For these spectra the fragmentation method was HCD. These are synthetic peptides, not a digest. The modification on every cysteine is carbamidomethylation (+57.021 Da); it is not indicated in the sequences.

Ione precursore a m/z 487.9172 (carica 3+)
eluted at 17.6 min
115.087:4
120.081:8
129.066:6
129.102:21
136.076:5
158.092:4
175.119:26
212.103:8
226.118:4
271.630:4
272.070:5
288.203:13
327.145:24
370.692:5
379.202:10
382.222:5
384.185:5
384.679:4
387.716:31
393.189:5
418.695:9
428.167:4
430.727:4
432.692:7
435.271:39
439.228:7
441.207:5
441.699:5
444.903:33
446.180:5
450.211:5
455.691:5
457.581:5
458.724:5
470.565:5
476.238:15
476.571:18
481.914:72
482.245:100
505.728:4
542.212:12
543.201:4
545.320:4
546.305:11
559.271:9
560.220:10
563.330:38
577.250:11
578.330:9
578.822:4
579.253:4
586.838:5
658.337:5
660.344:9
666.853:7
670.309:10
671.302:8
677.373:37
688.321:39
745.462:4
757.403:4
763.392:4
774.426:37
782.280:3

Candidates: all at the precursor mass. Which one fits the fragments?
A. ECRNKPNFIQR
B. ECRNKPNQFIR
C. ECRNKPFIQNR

B, i.e. ECRNKPNQFIR. Matching the b and y ions to the spectrum gives 12 for A, 14 for B and 10 for C.

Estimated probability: 0.99
What each peak is: {"120.081": "imm. F", "158.092": "y1-NH3+", "175.119": "y1+", "212.103": "internal PN", "272.070": "b2-H2O+", "288.203": "y2+", "379.202": "y6-NH3++", "384.185": "b6-H2O++", "384.679": "b6-NH3++", "387.716": "y6++", "393.189": "b6++", "428.167": "b3-H2O+", "435.271": "y3+", "441.207": "b7-H2O++", "441.699": "b7-NH3++", "444.903": "y10+++", "446.180": "b3+", "450.211": "b7++", "481.914": "p-H2O+++", "482.245": "p-NH3+++", "505.728": "b8-NH3++", "542.212": "b4-H2O+", "543.201": "b4-NH3+", "545.320": "y4-H2O+", "546.305": "y4-NH3+", "560.220": "b4+", "563.330": "y4+", "586.838": "y9++", "658.337": "y10-NH3++", "660.344": "y5-NH3+", "666.853": "y10++", "670.309": "b5-H2O+", "677.373": "y5+", "688.321": "b5+", "757.403": "y6-NH3+", "774.426": "y6+"}